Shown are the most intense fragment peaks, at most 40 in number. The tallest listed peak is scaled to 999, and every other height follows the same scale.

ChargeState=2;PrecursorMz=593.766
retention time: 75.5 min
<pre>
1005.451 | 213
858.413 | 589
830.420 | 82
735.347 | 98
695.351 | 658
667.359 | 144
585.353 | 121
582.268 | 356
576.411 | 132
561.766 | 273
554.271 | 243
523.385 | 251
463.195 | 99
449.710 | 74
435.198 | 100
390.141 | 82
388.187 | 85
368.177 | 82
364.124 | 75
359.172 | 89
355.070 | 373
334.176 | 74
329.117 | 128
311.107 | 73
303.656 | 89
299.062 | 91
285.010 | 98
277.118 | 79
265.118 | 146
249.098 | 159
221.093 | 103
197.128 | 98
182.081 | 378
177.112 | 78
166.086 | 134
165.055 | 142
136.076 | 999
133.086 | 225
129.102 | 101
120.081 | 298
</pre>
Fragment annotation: 136.076 Y immonium; 182.081 y1; 197.128 a2; 221.093 internal YG; 265.118 y2-CH4SO; 311.107 y2-H2O; 329.117 y2; 334.176 internal LYG; 388.187 b3; 554.271 a5; 561.766 parent-CH4SO²⁺; 582.268 b5; 667.359 a6; 695.351 b6; 735.347 y6-CH4SO; 830.420 a7; 858.413 b7; 1005.451 b8
Proposed peptide: [Gln->pyro-Glu]-QLYGHIYM[Oxidation]Y
ID confidence: high
Mods: cyclisation to pyroglutamate on the N-terminus and oxidation on M8
Formula: C57H75N11O15S
Bonds covered: 5 of 8

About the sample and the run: Organism: Homo sapiens. Sample conditions: extract: HLA-I bound peptides (immunoprecipitation). Proteolytic digestion was not part of the sample preparation. The peptide ions were fragmented by HCD; the mass spectrometer was Orbitrap Fusion Lumos.